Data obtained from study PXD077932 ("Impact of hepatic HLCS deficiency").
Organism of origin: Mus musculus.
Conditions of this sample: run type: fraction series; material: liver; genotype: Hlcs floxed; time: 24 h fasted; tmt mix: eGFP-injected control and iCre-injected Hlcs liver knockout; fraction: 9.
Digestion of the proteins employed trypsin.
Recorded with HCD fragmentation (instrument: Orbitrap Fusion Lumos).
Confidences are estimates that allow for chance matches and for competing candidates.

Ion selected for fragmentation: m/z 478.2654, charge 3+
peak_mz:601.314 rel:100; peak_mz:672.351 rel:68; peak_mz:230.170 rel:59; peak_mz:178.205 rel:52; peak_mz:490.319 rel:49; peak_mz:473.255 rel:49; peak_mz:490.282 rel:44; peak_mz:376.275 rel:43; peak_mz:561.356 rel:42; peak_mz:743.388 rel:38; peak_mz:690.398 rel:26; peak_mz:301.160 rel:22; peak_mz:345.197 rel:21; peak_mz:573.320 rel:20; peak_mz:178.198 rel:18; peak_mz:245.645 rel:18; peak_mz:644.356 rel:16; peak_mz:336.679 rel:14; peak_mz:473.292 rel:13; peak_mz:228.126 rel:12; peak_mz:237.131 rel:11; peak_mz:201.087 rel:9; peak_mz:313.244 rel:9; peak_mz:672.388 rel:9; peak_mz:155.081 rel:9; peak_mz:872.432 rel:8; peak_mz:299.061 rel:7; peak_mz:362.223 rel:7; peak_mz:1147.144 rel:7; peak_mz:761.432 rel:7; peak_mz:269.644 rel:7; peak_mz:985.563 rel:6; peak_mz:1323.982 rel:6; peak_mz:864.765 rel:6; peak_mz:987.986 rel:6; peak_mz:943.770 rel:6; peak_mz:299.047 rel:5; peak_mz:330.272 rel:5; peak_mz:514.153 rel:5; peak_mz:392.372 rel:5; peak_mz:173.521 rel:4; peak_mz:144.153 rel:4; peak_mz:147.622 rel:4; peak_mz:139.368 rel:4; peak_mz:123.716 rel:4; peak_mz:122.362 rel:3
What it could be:
- [TMT6plex]-DQQAAEANK[TMT6plex] | 0.99
PTMs: a TMT 6/10/11-plex tag on the N-terminus and a TMT 6/10/11-plex tag on K9
Elemental formula: C54[13C]8H103N15[15N]2O21
Calculated monoisotopic mass: 1431.7724 Da
Precursor error: +1.4 ppm
Share of listed intensity explained: 65%
Backbone bonds with an ion: 8 of 8
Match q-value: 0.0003
Fragment annotation: 201.087 (int(AE)), 230.170 (intact tag), 345.197 (b1), 376.275 (y1), 473.255 (b2), 473.292 (y2-NH3), 490.319 (y2), 561.356 (y3), 573.320 (a3), 601.314 (b3), 644.356 (a4), 672.351 (b4), 672.388 (y4-H2O), 690.398 (y4), 743.388 (b5), 761.432 (y5), 872.432 (b6)